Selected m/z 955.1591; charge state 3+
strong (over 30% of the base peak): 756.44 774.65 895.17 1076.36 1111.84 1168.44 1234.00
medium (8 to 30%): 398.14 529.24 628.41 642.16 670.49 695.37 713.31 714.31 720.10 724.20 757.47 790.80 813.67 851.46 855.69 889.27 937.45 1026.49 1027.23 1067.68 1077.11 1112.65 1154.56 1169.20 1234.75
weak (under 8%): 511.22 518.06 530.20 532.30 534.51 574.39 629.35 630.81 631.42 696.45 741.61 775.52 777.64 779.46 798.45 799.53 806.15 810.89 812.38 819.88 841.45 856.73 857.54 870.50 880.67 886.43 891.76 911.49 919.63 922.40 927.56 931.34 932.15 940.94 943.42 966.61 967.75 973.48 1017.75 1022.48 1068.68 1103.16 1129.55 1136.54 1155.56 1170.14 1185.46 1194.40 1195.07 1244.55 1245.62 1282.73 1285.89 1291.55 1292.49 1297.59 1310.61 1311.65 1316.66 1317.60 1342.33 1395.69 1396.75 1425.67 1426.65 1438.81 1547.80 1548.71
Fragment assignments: y3+ (398.14), y4+ (529.24), y6+ (713.31), y7+ (812.38), y8+ (911.49), y9+ (1026.49), y10+ (1154.56), y12+ (1310.61), y13+ (1425.67), b4+ (628.41), b5+ (756.44), b7+ (966.61), b8+ (1067.68), b10+ (1282.73), b11++ (670.49), b12+ (1438.81), b12++ (720.10), b15++ (855.69), b19++ (1076.36), b20++ (1111.84), b21++ (1168.44), b22++ (1234.00), y6-H2O+ (695.37), y5+ or b10++ (642.16), y4+ isotope (530.20), b4+ isotope (629.35), y6-H2O+ isotope (696.45), y6+ isotope (714.31), b5+ isotope (757.47), b7+ isotope (967.75), b8+ isotope (1068.68), y10+ isotope (1155.56), y13+ isotope (1426.65)
Top candidate: [TMT6plex]-DALVQPLTSQGVDGVQDVVALMDTY
Posterior probability: 0.99
Modifications: a TMT 6/10/11-plex tag on the N-terminus | Precursor error: +1.1 ppm | Share of listed intensity explained: 55% | Species: Homo sapiens | Termini: one end was not made by the enzyme | Order not fixed by the main ion series: D1-V4, P6-L7, S9-Q10, G14-V15, D23-Y25

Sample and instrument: The sample was taken from Homo sapiens. Conditions of this sample: fraction: 2. Protein cleavage by trypsin. Acquisition: CID on Orbitrap Fusion Lumos. Fragments were measured at unit resolution, so match them within 0.5 m/z.